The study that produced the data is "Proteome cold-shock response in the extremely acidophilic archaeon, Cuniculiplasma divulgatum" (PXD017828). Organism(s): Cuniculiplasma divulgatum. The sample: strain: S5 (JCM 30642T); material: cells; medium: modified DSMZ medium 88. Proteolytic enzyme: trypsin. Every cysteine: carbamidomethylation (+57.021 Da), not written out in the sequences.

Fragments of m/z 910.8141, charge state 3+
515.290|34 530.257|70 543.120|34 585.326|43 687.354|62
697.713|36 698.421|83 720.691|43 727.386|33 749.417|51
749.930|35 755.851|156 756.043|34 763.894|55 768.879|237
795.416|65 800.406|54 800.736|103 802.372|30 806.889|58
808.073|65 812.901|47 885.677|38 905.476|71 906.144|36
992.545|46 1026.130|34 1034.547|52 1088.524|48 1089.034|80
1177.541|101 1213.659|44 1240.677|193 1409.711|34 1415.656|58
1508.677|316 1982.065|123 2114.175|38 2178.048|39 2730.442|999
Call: GFIEGNPVRPTALGSSLIDGVTTVDSK
ID confidence: toss-up, 60%
Neutral mass: 2729.420 Da
Fragment assignments: [(749.42, "y7"), (1034.55, "y10"), (1982.07, "b20"), (2730.44, "precursor")]